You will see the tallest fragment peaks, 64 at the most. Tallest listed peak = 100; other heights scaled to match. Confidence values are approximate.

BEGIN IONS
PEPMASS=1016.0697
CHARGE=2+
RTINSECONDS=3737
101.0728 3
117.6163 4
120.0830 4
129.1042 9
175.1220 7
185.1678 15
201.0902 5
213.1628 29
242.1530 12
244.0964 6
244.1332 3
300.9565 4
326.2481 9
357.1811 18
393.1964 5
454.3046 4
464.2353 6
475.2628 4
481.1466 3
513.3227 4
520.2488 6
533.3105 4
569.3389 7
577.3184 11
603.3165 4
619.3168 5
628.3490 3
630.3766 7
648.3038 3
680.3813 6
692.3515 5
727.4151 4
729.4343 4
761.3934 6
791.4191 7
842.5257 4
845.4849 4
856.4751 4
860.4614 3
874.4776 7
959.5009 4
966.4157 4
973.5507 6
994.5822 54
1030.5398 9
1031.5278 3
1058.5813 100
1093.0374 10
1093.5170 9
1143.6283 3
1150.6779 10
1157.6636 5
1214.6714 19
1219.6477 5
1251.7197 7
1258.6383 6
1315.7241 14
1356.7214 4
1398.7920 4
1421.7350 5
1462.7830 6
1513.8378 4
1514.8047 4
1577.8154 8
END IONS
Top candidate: VILQDFTGVPAVVDLAAM[+15.9949]R
Confidence: firm, 99%
Mods: oxidation on M18; Monoisotopic mass: 2030.0870 Da; Precursor error: +18.6 ppm; Backbone bonds with an ion: 14 of 18; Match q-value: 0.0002
Matched peaks:
mz,ion
1058.58,y10
994.58,y10-CH4SO
213.16,b2
1214.67,y12
357.18,int LQD
185.17,a2
1315.72,y13
242.15,int LQ
577.32,y5
1150.68,y12-CH4SO
326.25,b3
1577.82,y15
791.42,y7
569.34,b5
1251.72,y13-CH4SO
874.48,b8
175.12,y1
464.24,y4
973.55,b9
244.10,int QD
1462.78,y14
692.35,y6
1157.66,y11
393.20,y3
513.32,y5-CH4SO
727.42,y7-CH4SO
1398.79,y14-CH4SO
120.08,immonium F
856.48,b8-H2O
454.30,b4
101.07,immonium Q
628.35,y6-CH4SO

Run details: Sample details: material: bacterial cells; medium: meat simulation medium; time: exponential growth phase. For digestion, trypsin was used. How were the spectra acquired? On Q Exactive HF-X, using HCD.